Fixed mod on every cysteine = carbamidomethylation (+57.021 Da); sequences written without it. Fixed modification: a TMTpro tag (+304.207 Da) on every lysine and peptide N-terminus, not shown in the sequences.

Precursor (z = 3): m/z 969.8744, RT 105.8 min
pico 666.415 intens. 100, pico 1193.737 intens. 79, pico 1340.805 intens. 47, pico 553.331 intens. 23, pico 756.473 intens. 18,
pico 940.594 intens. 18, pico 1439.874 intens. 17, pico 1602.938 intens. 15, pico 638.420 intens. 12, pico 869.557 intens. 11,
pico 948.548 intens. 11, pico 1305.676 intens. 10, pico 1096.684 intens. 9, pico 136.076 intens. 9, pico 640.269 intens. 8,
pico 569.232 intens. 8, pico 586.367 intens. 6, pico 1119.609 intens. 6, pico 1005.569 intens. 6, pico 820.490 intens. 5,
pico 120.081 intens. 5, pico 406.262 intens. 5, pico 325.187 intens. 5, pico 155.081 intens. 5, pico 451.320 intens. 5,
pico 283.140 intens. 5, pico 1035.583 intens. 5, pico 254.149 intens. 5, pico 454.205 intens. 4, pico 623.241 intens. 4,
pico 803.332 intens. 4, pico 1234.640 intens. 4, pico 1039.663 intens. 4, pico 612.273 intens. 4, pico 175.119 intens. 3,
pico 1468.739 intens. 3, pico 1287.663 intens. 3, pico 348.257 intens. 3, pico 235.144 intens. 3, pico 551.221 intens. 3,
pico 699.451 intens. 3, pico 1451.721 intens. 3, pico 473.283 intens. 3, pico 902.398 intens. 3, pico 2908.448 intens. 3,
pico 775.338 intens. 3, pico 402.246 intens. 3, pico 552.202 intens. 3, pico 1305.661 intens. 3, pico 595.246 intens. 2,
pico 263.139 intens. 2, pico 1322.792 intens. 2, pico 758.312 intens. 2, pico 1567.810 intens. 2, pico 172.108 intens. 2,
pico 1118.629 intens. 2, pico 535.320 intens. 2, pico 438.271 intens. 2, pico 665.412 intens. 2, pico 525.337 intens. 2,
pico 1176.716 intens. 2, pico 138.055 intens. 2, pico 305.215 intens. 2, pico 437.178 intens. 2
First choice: TFIPGQGNN(deam)AYVFPGVALGIIAGGIR (0.95)
Elemental formula: C129[13C]7H212N32[15N]2O36; Calculated monoisotopic mass: 2906.5979 Da; Bonds covered: 22 of 25; Precursor neutral mass: 2906.601 Da; Order taken from the database: P4-G5, G23-I25
What each peak is:
pico 666.415 intens. 100 b3, pico 1193.737 intens. 79 y13, pico 1340.805 intens. 47 y14, pico 553.331 intens. 23 b2, pico 756.473 intens. 18 y8,
pico 940.594 intens. 18 y10, pico 1439.874 intens. 17 y15, pico 1602.938 intens. 15 y16, pico 638.420 intens. 12 a3, pico 869.557 intens. 11 y9,
pico 948.548 intens. 11 b6, pico 1305.676 intens. 10 b10, pico 1096.684 intens. 9 y12, pico 136.076 intens. 9 immonium Y, pico 640.269 intens. 8 none,
pico 569.232 intens. 8 PGQGNN(deam) internal, pico 586.367 intens. 6 y6, pico 1119.609 intens. 6 b8, pico 1005.569 intens. 6 b7, pico 820.490 intens. 5 b5,
pico 120.081 intens. 5 immonium F, pico 406.262 intens. 5 b1, pico 325.187 intens. 5 PGVA internal, pico 155.081 intens. 5 PG internal, pico 451.320 intens. 5 none,
pico 283.140 intens. 5 PGQ internal, pico 1035.583 intens. 5 none, pico 254.149 intens. 5 PGV internal, pico 454.205 intens. 4 PGQGN internal, pico 623.241 intens. 4 none,
pico 803.332 intens. 4 none, pico 1234.640 intens. 4 b9, pico 1039.663 intens. 4 y11, pico 612.273 intens. 4 none, pico 175.119 intens. 3 y1,
pico 1468.739 intens. 3 b11, pico 1287.663 intens. 3 b10-H2O, pico 348.257 intens. 3 none, pico 235.144 intens. 3 YV-CO internal, pico 551.221 intens. 3 none,
pico 699.451 intens. 3 y7, pico 1451.721 intens. 3 b11-NH3, pico 473.283 intens. 3 y5, pico 902.398 intens. 3 none, pico 2908.448 intens. 3 none,
pico 775.338 intens. 3 none, pico 402.246 intens. 3 y4, pico 552.202 intens. 3 none, pico 1305.661 intens. 3 none, pico 595.246 intens. 2 none,
pico 263.139 intens. 2 YV internal, pico 1322.792 intens. 2 none, pico 758.312 intens. 2 none, pico 1567.810 intens. 2 b12, pico 172.108 intens. 2 none,
pico 1118.629 intens. 2 none, pico 535.320 intens. 2 b2-H2O, pico 438.271 intens. 2 PGVAL internal, pico 665.412 intens. 2 none, pico 525.337 intens. 2 a2,
pico 1176.716 intens. 2 y13-NH3, pico 138.055 intens. 2 none, pico 305.215 intens. 2 cleaved tag, pico 437.178 intens. 2 none

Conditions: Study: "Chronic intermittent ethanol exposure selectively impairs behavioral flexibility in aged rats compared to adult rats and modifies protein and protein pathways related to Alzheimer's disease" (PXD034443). The sample material stems from Rattus norvegicus. Conditions of this sample: material: hippocampus; time: young adult (8 weeks old at start); tmt mix: ethanol gavage and water gavage rats; fraction: 22. The protease used was trypsin. Run on Q Exactive HF.